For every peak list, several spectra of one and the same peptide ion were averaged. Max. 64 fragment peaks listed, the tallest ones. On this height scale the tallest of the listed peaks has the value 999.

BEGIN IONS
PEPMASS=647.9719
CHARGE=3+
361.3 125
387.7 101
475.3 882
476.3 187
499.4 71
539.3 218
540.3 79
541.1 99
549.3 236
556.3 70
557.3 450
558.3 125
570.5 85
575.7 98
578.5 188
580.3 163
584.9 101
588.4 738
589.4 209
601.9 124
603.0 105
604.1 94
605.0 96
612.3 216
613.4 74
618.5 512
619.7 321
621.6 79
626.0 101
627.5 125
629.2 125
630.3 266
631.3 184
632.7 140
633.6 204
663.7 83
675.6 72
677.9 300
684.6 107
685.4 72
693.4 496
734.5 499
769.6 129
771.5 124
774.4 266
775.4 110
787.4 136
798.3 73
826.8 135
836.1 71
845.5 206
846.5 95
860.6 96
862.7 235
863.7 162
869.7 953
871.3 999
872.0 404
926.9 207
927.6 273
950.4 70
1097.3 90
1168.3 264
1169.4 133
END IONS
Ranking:
1. TVAEGVTEYM[+15.9949]AWLNRDA [99%]
Molecular formula: C84H128N22O29S | Monoisotopic mass: 1940.8938 Da | Source protein: ADP-L-glycero-D-manno-heptose-6-epimerase (hldD, P67910) | Residues: 294-310
Annotated peaks:
  871.3 y15++
  869.7 b15++
  475.3 y4
  588.4 y5
  734.5 b13++
  693.4 y11++
  557.3 b6
  677.9 b12++
  774.4 y6
  549.3 b10++
  539.3 b6-H2O
  589.4 y5 M+1
  926.9 b16++
  845.5 y7
  578.5 y9++
  476.3 y4 M+1
  787.4 b8
  361.3 y3
  558.3 b6 M+1
  771.5 y13++
  775.4 y6 M+1
  387.7 y6++
  584.9 b11++
  860.6 b15-H2O++
  846.5 y7 M+1
  836.1 y14++
  950.4 b9

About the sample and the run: The sample was sourced from Escherichia coli. Ions fragmented via CID. MS2 resolution: low (0.5 m/z tolerance).